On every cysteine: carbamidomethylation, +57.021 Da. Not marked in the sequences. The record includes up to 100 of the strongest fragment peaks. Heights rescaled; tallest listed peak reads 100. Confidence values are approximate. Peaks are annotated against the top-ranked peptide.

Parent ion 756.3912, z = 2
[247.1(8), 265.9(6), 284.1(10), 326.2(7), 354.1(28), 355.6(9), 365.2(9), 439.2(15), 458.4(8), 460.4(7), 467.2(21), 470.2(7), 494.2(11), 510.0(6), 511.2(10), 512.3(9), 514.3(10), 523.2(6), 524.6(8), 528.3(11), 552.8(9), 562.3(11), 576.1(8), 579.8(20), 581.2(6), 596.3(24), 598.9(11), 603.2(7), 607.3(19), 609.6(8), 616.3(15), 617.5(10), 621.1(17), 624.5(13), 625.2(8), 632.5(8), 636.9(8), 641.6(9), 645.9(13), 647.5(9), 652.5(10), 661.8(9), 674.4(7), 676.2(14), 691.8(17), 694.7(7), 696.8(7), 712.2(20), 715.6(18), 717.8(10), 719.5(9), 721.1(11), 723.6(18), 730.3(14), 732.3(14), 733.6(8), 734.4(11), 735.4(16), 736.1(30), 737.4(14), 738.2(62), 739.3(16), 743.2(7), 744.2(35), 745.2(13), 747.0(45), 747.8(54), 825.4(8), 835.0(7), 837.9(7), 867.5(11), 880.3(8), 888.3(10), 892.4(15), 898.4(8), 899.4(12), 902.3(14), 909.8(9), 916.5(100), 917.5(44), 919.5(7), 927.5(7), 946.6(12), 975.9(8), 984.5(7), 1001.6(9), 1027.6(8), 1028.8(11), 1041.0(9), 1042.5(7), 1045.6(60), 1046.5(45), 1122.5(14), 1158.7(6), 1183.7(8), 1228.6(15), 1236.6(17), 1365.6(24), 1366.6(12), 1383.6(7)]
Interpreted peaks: 284.1 -> y2 +HK, 511.2 -> y4 +NL, 624.5 -> y5 +L, 916.5 -> y7 +YE, 1045.6 -> y8 +E, 523.2 -> y8++, 1158.7 -> y9 +L, 579.8 -> y9++, 354.1 -> b3 +[-17.0265]-QEI, 467.2 -> b4 +L, 596.3 -> b5 +E, 888.3 -> b7 +YE, 1001.6 -> b8 +L, 1228.6 -> b10 +NL, 1365.6 -> b11 +H, 607.3 -> y5-NH3, 735.4 -> y6-H2O, 898.4 -> y7-H2O, 899.4 -> y7-NH3, 1383.6 -> y11-NH3, 984.5 -> b8-NH3, 326.2 -> a3, 439.2 -> a4, 747.8 -> precursor-H2O++, 917.5 -> y7 M+1, 1046.5 -> y8 M+1, 1366.6 -> b11 M+1
Interpretation: [-17.0265]-QEILEYELNLHK - 99%
Formula: C69H106N16O22
Theoretical neutral mass: 1510.7668 Da
Intensity explained: 41%
Bond coverage: 7 of 11
Protein: Pesticidal crystal protein domain-containing protein (KP509_17G043800, A0A8T2STV0)
Protein's organism: Ceratopteris richardii
Precursor neutral mass: 1510.768 Da

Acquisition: The origin of the sample is Ceratopteris richardii. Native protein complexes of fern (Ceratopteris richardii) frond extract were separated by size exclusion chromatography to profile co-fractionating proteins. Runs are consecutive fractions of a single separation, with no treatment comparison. Sample details: run type: fraction series; material: frond extract; extract: native extract, size exclusion chromatography. Protein cleavage by trypsin. Measured on Orbitrap Fusion. MS2 resolution: low (0.5 m/z tolerance).